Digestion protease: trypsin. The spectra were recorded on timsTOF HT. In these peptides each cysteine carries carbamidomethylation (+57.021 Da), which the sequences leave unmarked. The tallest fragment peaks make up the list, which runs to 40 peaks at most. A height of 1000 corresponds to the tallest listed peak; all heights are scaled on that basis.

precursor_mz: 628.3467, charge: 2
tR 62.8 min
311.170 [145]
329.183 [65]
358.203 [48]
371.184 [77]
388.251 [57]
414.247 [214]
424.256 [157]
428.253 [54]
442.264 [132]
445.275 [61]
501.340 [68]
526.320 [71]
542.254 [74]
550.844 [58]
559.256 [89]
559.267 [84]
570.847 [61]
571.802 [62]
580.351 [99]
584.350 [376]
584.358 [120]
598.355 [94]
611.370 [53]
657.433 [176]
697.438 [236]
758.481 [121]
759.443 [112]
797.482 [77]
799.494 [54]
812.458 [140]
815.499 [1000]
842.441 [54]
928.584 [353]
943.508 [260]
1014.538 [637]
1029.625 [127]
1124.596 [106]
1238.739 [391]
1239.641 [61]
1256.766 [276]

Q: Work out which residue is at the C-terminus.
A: R, that is, arginine.

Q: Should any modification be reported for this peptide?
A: No modifications to list.

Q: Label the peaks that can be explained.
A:
y_4	414.25
y_6	584.35
y_7	697.44
y_8	812.46
y_9	943.51
y_10	1014.54
y_11^2	571.80
b_5	559.26
b_8	842.44
y_11-18	1124.60

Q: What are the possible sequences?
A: IQAMDIGIAPAR (confident, 99%)

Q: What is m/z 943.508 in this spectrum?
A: The ion observed at m/z 943.508 is y_9. It represents the last 9 residues (MDIGIAPAR), charge 1+.

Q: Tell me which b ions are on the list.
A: b5 and b8.

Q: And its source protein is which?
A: Internal (Core) protein (A0A6M4B765, Pseudomonas phage), residues 105 to 116.

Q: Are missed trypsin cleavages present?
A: The peptide contains none.